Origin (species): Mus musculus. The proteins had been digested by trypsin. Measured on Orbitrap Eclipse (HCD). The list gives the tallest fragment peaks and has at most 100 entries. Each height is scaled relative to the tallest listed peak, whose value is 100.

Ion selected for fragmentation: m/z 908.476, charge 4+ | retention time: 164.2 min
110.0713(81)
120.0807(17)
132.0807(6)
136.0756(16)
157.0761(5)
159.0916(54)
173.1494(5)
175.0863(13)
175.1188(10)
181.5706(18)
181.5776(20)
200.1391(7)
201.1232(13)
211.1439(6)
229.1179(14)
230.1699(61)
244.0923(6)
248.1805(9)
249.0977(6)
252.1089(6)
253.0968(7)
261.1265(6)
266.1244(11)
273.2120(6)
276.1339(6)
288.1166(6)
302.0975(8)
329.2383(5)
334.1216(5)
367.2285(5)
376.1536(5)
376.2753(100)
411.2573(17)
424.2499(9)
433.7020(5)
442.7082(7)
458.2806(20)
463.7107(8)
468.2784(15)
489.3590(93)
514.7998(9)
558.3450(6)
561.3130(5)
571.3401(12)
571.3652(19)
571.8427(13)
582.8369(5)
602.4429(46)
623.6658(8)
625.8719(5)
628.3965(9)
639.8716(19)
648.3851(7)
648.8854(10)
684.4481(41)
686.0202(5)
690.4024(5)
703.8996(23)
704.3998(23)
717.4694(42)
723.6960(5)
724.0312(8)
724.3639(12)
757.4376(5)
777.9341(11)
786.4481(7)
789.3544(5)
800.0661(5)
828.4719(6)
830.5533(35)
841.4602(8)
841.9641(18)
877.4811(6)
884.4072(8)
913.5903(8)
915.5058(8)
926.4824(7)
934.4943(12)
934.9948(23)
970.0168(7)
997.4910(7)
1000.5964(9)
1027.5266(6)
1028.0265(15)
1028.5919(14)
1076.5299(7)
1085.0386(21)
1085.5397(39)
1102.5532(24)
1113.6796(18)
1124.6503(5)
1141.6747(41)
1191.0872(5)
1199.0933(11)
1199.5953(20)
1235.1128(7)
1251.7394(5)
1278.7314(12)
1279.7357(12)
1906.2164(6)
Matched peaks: 110.0713 (imm. H), 120.0807 (imm. F), 159.0916 (imm. W), 201.1232 (SL internal), 229.1179 (DI internal), 230.1699 (cleaved tag), 261.1265 (M[Oxidation]L internal), 266.1244 (HQ internal), 276.1339 (QF internal), 288.1166 (EAS internal), 302.0975 (DAD internal), 334.1216 (WM[Oxidation] internal), 376.1536 (M[Oxidation]LD internal), 376.2753 (y1+), 489.3590 (y2+), 514.7998 (b7++), 561.3130 (b12+++), 571.3401 (b8++), 571.8427 (b8++ isotope), 602.4429 (y3+), 628.3965 (b3+), 639.8716 (b9++), 703.8996 (b10++), 704.3998 (b10++ isotope), 717.4694 (y4+), 723.6960 (b17+++), 724.0312 (b17+++ isotope), 724.3639 (b17+++ 2nd isotope), 757.4376 (b4+), 828.4719 (b5+), 830.5533 (y5+), 841.4602 (b12++), 913.5903 (y6-CH4SO+), 915.5058 (b6+), 934.4943 (b14++), 934.9948 (b14++ isotope), 970.0168 (b15++), 1000.5964 (a7+), 1027.5266 (b16++), 1028.5919 (b7+), 1076.5299 (b17-NH3++), 1085.0386 (b17++), 1085.5397 (b17++ isotope), 1113.6796 (a8+), 1124.6503 (b8-NH3+), 1141.6747 (b8+), 1199.0933 (b19++), 1199.5953 (b19++ isotope), 1278.7314 (b9+), 1279.7357 (b9+ isotope)
Shortlist:
1. [TMT6plex]-RLEEASLLHQFQADADDIDAWM[Oxidation]LDILK[TMT6plex] | confident, 99%
Modifications: a TMT 6/10/11-plex tag on the N-terminus, oxidation on M22 and a TMT 6/10/11-plex tag on K27
Chemical formula: C156[13C]8H258N38[15N]2O50S
Calculated monoisotopic mass: 3629.8805 Da
Share of listed intensity explained: 68%
Bonds covered: 19 of 26
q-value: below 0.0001
Source protein: Spectrin beta chain, non-erythrocytic 1 (Sptbn1, Q62261)
Residues: 739-765
Organism: Mus musculus
Observed mass: 3629.875 Da
Residues the ladder does not order: R1-E3, F11-Q12, A13-D14, I18-D19, A20-M22